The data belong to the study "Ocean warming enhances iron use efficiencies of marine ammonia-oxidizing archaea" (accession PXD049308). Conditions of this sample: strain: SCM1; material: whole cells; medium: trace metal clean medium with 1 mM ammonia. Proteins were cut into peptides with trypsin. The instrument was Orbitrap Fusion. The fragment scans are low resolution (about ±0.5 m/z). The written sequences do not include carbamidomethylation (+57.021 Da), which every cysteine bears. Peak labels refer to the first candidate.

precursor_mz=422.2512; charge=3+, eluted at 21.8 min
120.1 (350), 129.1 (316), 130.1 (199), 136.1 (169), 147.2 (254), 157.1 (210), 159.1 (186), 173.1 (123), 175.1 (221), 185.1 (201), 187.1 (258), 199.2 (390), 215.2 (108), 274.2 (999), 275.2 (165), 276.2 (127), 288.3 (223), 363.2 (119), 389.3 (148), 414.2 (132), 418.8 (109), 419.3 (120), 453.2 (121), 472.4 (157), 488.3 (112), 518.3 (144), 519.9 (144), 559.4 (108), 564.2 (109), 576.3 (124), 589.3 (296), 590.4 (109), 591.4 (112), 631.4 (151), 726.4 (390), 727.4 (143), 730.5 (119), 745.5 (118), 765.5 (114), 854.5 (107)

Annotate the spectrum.
157.1 (y1-H2O) | 175.1 (y1) | 199.2 (a2) | 274.2 (y2) | 389.3 (y3) | 519.9 (y9++) | 576.3 (y10++) | 589.3 (y5) | 590.4 (y5 M+1) | 726.4 (y6) | 727.4 (y6 M+1) | 745.5 (b7-H2O) | 854.5 (y7)

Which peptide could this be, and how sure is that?
ILALQHSIDVR (very strong)